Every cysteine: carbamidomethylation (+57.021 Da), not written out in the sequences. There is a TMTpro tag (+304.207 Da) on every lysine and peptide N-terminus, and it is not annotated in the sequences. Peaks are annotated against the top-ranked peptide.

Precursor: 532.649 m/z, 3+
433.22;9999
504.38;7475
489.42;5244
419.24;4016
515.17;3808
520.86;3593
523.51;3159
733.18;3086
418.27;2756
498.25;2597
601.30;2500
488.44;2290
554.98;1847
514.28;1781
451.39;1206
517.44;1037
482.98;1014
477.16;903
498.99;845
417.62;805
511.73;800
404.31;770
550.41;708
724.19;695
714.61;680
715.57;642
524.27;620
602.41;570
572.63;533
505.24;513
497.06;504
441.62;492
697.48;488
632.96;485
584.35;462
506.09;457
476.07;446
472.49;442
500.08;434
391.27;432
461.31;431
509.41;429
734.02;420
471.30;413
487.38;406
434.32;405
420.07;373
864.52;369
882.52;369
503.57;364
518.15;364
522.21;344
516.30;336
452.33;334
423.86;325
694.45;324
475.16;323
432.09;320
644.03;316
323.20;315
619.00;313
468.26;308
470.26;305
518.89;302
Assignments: y4 (488.44), y5 (601.30), y6 (714.61), b1 (418.27), b3 (694.45), b5 (882.52), b6++ (498.25), b7++ (554.98), b10++ (733.18), b6-H2O++ (489.42), y5 13C (602.41)
Match: IIYSTLLQNNI, fairly confident
Elemental formula: C67[13C]7H123N15[15N]2O21; Matched intensity: 28%; Backbone bonds with an ion: 6 of 10; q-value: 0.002; Organism: Homo sapiens; Observed mass: 1594.925 Da; Stretches of unproven order: I2-Y3, S4-T5, Q8-N10

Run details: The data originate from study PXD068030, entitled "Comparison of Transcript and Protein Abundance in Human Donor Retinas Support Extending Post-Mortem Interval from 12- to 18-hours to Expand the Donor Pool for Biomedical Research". Organism of origin: Homo sapiens. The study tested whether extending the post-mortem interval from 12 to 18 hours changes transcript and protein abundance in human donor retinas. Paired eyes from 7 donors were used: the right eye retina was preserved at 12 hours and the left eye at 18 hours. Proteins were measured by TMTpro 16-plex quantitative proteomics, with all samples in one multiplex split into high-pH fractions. Conditions of this sample: material: retina (macular punch inferior to fovea); mixed in multiplex: post-mortem interval 12 h and 18 h, 7 donors; fraction: high pH fraction 33% acetonitrile. The proteins had been digested by trypsin. Instrument: Orbitrap Eclipse, CID. Fragment m/z values are accurate only to about 0.5.